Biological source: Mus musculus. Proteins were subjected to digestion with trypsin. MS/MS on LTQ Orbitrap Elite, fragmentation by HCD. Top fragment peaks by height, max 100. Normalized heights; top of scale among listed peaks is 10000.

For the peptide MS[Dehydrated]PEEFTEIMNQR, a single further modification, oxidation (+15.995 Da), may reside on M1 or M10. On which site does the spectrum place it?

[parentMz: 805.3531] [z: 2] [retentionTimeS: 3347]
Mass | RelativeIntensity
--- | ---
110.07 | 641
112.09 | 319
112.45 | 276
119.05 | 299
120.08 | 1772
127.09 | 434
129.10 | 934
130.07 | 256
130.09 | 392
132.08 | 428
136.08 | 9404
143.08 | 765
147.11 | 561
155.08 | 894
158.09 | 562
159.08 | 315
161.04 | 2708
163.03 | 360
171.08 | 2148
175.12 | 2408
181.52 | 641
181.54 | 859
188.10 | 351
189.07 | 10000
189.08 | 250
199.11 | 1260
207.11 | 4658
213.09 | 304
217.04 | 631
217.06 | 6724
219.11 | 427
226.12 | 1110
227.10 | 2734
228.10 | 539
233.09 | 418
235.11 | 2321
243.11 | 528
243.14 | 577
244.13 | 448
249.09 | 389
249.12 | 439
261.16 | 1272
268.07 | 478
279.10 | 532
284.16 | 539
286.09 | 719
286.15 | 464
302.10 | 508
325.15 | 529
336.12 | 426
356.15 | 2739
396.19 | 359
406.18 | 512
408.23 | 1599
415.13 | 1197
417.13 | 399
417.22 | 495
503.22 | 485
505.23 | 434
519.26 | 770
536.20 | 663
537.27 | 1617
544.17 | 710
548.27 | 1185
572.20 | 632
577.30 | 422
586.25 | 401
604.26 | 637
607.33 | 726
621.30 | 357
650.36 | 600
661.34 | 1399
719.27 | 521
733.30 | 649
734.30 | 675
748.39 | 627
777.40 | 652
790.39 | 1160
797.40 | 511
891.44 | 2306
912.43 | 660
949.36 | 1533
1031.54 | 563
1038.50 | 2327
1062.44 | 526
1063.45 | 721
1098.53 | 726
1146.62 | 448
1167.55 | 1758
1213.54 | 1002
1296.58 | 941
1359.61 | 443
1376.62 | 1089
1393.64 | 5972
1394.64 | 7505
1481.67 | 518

It sits on M1: M[Oxidation]S[Dehydrated]PEEFTEIMNQR. M1 accounts for b2 at 217.06, y8 at 1038.50 and y11 at 1393.64, which M10 cannot do.

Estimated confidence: fairly confident, 90%
Ion assignments:
175.12: y1 +R
417.22: y3 +NQ
548.27: y4 +M
661.34: y5 +I
790.39: y6 +E
891.44: y7 +T
1038.50: y8 +F
1167.55: y9 +E
1393.64: y11 +PE
217.06: b2 +M[Oxidation]S[Dehydrated]
572.20: b5 +PEE
719.27: b6 +F
949.36: b8 +TE
1062.44: b9 +I
158.09: y1-NH3
286.15: y2-NH3
1376.62: y11-NH3
189.07: a2
356.15: int PEE
604.26: int PEEFT
733.30: int PEEFTE
112.09: imm R-NH3
120.08: imm F
1394.64: y11 M+1